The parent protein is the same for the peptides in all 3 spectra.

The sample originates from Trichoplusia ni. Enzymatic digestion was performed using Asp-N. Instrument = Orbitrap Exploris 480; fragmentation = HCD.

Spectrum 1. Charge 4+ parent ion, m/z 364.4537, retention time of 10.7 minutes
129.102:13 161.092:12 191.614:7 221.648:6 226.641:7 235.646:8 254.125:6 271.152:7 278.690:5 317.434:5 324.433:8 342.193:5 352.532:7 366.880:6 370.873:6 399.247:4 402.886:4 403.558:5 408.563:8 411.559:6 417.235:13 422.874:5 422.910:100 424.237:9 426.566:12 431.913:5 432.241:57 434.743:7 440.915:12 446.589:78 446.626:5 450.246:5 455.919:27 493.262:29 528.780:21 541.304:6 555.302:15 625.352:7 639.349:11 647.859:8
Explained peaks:
* 161.092 = y2 +AA
* 493.262 = y10^2+
* 528.780 = y11^2+ +A
* 271.152 = b2 +RN
* 399.247 = b3 +K
* 235.646 = b4^2+ +A
* 450.246 = b8^2+
* 352.532 = b9^3+ +R
* 408.563 = b11^3+ +AP
* 647.859 = b12^2+ +A
* 432.241 = b12^3+
* 455.919 = b13^3+ +A
* 254.125 = b2-NH3
* 191.614 = b3-NH3^2+
* 226.641 = b4-H2O^2+
* 555.302 = b10-NH3^2+
* 639.349 = b12-NH3^2+
Rank 1: RNKAGSRERAPAAA
Estimated probability: 0.99

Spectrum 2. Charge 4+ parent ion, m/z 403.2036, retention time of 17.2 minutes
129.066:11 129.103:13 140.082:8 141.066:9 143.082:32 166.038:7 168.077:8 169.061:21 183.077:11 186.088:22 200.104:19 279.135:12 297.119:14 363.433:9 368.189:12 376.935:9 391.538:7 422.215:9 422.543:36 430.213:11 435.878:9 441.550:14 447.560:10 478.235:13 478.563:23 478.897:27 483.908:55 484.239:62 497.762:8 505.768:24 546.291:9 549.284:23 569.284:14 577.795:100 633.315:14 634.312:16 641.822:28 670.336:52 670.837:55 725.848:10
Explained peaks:
* 279.135 = y2 +PY
* 505.768 = y9^2+
* 549.284 = y10^2+ +S
* 577.795 = y11^2+ +G
* 641.822 = y12^2+ +Q
* 670.336 = y13^2+ +G
* 143.082 = b2 +AA
* 484.239 = b11^2+
* 569.284 = y11-NH3^2+
* 633.315 = y12-NH3^2+
* 725.848 = y14-NH3^2+
* 186.088 = internal QG
* 200.104 = internal AQ
* 670.837 = y13^2+ isotope
Rank 1: AAQGQGSGRGPHARPY
Estimated probability: 0.99

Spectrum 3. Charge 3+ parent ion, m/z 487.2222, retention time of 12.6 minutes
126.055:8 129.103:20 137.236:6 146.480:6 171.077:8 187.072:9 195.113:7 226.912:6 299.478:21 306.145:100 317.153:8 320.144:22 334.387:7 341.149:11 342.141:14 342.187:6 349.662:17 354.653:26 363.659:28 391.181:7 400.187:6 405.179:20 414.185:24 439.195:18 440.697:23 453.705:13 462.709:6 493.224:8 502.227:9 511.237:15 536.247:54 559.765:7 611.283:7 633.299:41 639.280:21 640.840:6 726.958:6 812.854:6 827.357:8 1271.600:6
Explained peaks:
* 342.141 = y3 +HDA
* 439.195 = y4 +P
* 536.247 = y5 +P
* 633.299 = y6 +P
* 317.153 = y6^2+
* 342.187 = b4
* 639.280 = b6 +C[+57.0215]H
* 320.144 = b6^2+
* 363.659 = b7^2+ +S
* 827.357 = b8 +T
* 414.185 = b8^2+
* 462.709 = b9^2+ +P
* 511.237 = b10^2+ +P
* 559.765 = b11^2+ +P
* 187.072 = y2-H2O
* 354.653 = b7-H2O^2+
* 405.179 = b8-H2O^2+
* 453.705 = b9-H2O^2+
* 611.283 = a6
* 195.113 = internal PP
Rank 1: GGARC[+57.0215]HSTPPPHDA
Estimated probability: 0.99

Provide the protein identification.
La-related protein 1-like (LOC113508673, A0A7E5X2W4).

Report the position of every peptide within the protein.
GGARCHSTPPPHDA (238-251), RNKAGSRERAPAAA (779-792), AAQGQGSGRGPHARPY (1193-1208).

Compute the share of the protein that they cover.
The coverage comes to 44 of 1282 residues, or 3%.